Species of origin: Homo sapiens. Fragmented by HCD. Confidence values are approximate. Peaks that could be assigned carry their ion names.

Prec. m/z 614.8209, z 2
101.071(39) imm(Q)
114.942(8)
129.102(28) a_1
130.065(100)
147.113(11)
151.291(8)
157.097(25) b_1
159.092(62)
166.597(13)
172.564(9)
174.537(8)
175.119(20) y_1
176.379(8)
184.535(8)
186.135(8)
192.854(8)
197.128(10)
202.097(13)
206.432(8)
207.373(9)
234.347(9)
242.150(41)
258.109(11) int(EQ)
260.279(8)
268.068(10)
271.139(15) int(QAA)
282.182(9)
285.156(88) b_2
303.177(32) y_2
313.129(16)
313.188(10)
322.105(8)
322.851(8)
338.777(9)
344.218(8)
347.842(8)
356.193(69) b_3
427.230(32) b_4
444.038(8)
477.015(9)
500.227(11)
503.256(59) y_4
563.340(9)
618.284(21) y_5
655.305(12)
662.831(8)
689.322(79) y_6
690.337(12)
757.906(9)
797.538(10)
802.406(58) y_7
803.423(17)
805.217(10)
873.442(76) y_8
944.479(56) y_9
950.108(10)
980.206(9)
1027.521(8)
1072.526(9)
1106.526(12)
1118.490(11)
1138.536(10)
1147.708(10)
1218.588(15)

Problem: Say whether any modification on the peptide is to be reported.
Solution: Yes, the peptide has carbamylation on the N-terminus.

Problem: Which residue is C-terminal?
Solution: Residue: arginine (R).

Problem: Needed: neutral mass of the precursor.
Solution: 1227.627 Da; that is (m/z − 1.00728) times 2.

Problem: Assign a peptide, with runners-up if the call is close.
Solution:
- [Carbamyl]-LQAAIADAEQR: confident

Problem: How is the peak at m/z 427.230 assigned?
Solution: That peak, m/z 427.230, is b_4: the first 4 residues (LQAA), charge 1+.

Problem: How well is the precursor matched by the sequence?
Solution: Error +5.3 ppm vs. calculated m/z 614.8177.

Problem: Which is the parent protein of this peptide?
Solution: Keratin, type II cytoskeletal 6A (KRT6A, P02538), residues 405 to 415; number of other genes with the same peptide: 2.

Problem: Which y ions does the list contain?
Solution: y1, y2, y4, y5, y6, y7, y8 and y9.